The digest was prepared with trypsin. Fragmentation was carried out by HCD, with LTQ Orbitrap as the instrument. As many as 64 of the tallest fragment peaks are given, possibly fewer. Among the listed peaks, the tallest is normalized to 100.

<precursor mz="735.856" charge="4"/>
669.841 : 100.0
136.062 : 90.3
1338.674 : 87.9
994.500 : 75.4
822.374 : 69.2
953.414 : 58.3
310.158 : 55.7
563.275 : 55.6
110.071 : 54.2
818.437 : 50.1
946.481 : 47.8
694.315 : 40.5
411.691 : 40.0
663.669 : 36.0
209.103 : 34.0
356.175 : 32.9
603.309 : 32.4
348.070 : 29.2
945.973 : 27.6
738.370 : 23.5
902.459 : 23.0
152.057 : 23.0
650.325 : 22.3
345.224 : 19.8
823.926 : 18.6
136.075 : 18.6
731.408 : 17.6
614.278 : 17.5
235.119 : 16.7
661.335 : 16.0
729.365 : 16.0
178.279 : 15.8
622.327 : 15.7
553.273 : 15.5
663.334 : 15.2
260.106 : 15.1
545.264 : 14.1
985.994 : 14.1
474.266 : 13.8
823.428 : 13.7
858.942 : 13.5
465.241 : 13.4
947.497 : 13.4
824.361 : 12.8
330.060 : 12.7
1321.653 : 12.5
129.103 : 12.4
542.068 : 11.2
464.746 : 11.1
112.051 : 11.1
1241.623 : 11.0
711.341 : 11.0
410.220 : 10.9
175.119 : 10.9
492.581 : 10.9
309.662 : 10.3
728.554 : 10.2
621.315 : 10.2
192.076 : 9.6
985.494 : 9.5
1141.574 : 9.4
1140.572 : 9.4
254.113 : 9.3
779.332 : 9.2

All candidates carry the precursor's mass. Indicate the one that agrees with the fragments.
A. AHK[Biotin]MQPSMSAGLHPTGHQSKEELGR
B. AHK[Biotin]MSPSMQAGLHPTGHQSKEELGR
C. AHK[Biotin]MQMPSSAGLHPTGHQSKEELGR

C
b and y ions that find a matching peak: 22 for A, 19 for B and 25 for C.

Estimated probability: 90%
Peak identities: [(110.07, "imm H"), (175.12, "y1"), (209.10, "b2"), (235.12, "int(HP)"), (260.11, "int(MQ)"), (345.22, "y3"), (411.69, "b5^2"), (464.75, "y8-H2O^2"), (465.24, "y8-NH3^2"), (474.27, "y4"), (492.58, "y13^3"), (545.26, "b3-H2O"), (563.28, "b3"), (603.31, "y5"), (614.28, "int(K[Biotin]MQ)"), (621.32, "y11^2"), (663.33, "y19^3"), (669.84, "y12^2"), (694.32, "b4"), (729.37, "y13-H2O^2"), (731.41, "y6"), (738.37, "y13^2"), (818.44, "y7"), (822.37, "b5"), (823.43, "y15^2"), (823.93, "y15^2 isotope"), (858.94, "y16^2"), (902.46, "y17^2"), (945.97, "y18^2"), (946.48, "y18^2 isotope"), (953.41, "b6"), (985.49, "y19-H2O^2"), (985.99, "y19-NH3^2"), (994.50, "y19^2"), (1140.57, "y10"), (1141.57, "y10 isotope"), (1241.62, "y11"), (1321.65, "y12-NH3"), (1338.67, "y12")]